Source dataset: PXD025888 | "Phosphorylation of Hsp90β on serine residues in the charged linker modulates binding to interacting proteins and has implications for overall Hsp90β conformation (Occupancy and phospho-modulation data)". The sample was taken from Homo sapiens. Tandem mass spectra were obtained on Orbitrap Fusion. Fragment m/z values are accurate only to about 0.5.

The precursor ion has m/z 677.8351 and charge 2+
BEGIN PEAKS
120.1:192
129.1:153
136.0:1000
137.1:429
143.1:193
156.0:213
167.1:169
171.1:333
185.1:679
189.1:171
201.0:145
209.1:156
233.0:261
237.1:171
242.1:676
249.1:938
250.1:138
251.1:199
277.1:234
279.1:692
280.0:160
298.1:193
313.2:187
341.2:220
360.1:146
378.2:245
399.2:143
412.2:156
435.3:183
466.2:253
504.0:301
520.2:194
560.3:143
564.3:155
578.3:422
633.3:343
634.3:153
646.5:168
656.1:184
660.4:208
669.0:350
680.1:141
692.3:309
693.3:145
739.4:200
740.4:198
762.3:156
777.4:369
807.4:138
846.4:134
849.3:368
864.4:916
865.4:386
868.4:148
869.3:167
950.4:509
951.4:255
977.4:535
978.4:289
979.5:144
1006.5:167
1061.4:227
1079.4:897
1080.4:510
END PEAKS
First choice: YDVIGDQEHLR[Label:13C(6)15N(4)] (prob. 99%)
PTMs: a heavy SILAC label on R11; Theoretical neutral mass: 1353.6552 Da; Precursor mass error: +0.3 ppm; Explained intensity: 32%; Cleavages seen: 9 of 10; Source protein: Rap1 GTPase-activating protein 1 (RAP1GAP, P47736); Protein positions: 118-128; Species: Homo sapiens; Residues whose order the peaks leave open: Y1-D2
Fragment matches: 167.1 y1-H2O | 185.1 y1 | 251.1 a2 | 279.1 b2 | 298.1 y2 | 360.1 b3-H2O | 378.2 b3 | 435.3 y3 | 520.2 a5 or b9-H2O++ | 564.3 y4 | 669.0 prec-H2O++ | 692.3 y5 | 693.3 y5 M+1 | 807.4 y6 | 846.4 y7-H2O | 864.4 y7 | 865.4 y7 M+1 | 977.4 y8 | 978.4 y8 M+1